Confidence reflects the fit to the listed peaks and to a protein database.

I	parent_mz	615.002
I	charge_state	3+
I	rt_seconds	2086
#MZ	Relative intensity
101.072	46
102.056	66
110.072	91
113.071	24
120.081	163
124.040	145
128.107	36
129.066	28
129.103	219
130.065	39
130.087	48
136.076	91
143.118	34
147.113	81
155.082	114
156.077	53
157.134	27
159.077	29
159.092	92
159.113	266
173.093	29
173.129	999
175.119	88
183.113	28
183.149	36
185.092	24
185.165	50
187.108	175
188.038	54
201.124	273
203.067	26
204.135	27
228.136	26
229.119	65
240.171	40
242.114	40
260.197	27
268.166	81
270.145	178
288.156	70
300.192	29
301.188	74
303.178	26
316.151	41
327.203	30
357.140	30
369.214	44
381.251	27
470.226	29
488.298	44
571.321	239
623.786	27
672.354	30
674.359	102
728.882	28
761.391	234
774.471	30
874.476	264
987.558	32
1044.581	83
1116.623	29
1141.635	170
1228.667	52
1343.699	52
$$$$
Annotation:
175.119,y1 +R
303.178,y2 +Q
488.298,y3 +K[Carbamidomethyl]
674.359,y5 +GE
761.391,y6 +S
874.476,y7 +L
987.558,y8 +I
1044.581,y9 +G
1141.635,y10 +P
571.321,y10(2+)
1228.667,y11 +S
1343.699,y12 +D
672.354,y12(2+)
201.124,b2 +SI
288.156,b3 +S
183.113,b2-H2O
270.145,b3-H2O
369.214,b4-H2O
173.129,a2
155.082,int(PG)
159.113,int(SV-CO)
185.092,int(SP)
187.108,int(SV)
203.067,int(DS)
229.119,int(ID)
242.114,int(SPG)
268.166,int(PGI)
300.192,int(ISV)
316.151,int(IDS)
357.140,int(DSPG)
381.251,int(PGIL)
101.072,immonium Q
102.056,immonium E
Leading candidate: SISVIDSPGILSGEK[Carbamidomethyl]QR (highly likely)
Modifications: carbamidomethylation on K15
Molecular formula: C78H135N23O28
Matched intensity: 70%
Bonds covered: 13 of 16
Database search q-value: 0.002
Protein: EH domain-containing protein 4 (EHD4, Q9H223)
Order not shown by the fragments: S1-I2, V4-I5, G13-E14

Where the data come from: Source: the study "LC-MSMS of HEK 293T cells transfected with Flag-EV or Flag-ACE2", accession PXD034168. The sample analysed here came from Homo sapiens. Anti-FLAG M2 immunoprecipitation from transfected HEK293T lysates, SDS-PAGE, whole-lane excision, in-gel trypsin digestion; Easy-nLC 1000 nanoLC coupled to Q Exactive, searched with Proteome Discoverer 1.4. Sample conditions: strain: HEK293T; material: cell lysate; genotype: Flag empty vector; treatment: bait: none (Flag empty vector control); extract: anti-FLAG M2 immunoprecipitation, whole gel lane. The proteins had been digested by trypsin. Recorded with HCD fragmentation (instrument: Q Exactive HF).